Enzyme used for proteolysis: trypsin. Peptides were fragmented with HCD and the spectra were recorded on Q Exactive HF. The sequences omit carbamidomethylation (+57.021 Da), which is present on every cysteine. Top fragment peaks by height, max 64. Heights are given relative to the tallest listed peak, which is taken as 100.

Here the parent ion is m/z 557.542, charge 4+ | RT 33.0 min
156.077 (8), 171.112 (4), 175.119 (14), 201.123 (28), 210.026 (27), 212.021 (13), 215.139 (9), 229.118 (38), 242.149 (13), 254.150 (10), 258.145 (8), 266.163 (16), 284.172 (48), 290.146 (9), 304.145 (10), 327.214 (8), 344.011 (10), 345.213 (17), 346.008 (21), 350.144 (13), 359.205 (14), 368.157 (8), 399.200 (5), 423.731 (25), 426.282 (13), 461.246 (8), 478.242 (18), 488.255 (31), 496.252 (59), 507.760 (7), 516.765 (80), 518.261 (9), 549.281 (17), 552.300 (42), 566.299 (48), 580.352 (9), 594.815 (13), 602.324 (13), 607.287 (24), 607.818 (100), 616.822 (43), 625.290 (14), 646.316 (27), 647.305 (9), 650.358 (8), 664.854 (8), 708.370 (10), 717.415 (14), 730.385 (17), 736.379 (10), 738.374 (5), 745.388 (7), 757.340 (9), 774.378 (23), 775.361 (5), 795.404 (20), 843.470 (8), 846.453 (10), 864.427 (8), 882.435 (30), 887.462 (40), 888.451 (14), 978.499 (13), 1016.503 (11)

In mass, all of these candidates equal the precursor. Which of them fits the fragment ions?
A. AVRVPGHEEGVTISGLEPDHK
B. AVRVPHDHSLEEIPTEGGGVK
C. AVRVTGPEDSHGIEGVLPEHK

Answer: A
For the b and y ions, the match counts are 20 for A, 3 for B and 4 for C.

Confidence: 0.99
Fragment matches: {"y2": 284.172, "y3": 399.200, "y4": 496.252, "y5": 625.290, "y6": 738.374, "y7": 795.404, "y8": 882.435, "b2": 171.112, "b3": 327.214, "b4": 426.282, "b6": 580.352, "b7": 717.415, "b7++": 359.205, "b8": 846.453, "b8++": 423.731, "b9++": 488.255, "b10++": 516.765, "b11++": 566.299, "b12++": 616.822, "b15++": 745.388, "y2-H2O": 266.163, "y4-H2O": 478.242, "y5-H2O": 607.287, "y5-H2O++": 304.145, "y8-H2O": 864.427, "y9-NH3": 978.499, "b10-H2O++": 507.760, "b12-H2O++": 607.818, "b13-NH3++": 664.854, "b14-NH3++": 708.370, "b15-H2O++": 736.379, "int VT": 201.123, "int TI": 215.139, "int VPG": 254.150, "int GVT": 258.145, "int PDH": 350.144}
Probably mixed in: VELQELNDR (2+, m/z 558.29): y1 175.119, b2 229.118, y2 290.146, y5 646.316, y6 774.378, y7 887.462, y8 1016.503